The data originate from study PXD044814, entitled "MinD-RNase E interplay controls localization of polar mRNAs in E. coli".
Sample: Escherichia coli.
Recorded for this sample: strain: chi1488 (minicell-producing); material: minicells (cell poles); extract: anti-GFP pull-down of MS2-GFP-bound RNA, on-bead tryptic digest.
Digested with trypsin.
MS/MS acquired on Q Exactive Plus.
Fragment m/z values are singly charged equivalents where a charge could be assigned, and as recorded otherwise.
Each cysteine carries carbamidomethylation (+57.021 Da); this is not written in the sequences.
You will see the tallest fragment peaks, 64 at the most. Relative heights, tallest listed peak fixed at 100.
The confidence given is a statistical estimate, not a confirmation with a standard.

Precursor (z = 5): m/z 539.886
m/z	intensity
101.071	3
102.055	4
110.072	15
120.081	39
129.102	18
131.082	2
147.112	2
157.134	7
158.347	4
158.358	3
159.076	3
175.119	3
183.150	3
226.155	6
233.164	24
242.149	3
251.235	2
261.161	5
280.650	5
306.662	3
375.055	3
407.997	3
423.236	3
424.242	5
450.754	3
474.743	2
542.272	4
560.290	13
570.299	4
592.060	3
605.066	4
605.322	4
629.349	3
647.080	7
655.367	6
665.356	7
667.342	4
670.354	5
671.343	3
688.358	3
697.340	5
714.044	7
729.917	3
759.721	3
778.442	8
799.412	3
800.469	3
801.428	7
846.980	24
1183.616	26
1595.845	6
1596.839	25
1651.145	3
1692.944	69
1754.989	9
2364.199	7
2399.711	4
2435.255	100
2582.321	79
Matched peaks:
175.119 → y1 +R
423.236 → y3 +FT
560.290 → y4 +H
280.650 → y4++
688.358 → y5 +Q
801.428 → y6 +L
450.754 → y7++ +V
1183.616 → y10 +PGE
1596.839 → y14
714.044 → y19+++
759.721 → y20+++ +H
2364.199 → y21 +S
2435.255 → y22 +A
2582.321 → y23 +F
261.161 → b2 +LF
670.354 → y5-H2O
233.164 → a2
131.082 → AS-CO internal
159.076 → AS internal
226.155 → PK internal
242.149 → LQ internal
101.071 → Imm-Q
102.055 → Imm-E
110.072 → Imm-H
120.081 → Imm-F
Putative peptide: LFASHSTIELPKGMPGEVLQHFTR
Reliability: 0.99
Theoretical neutral mass: 2694.3952 Da; Protein: ATP-dependent RNA helicase DeaD (deaD, Q8XA87); Neutral mass: 2694.394 Da; Stretches of unproven order: S6-L10, P11-M14, P15-E17, F22-T23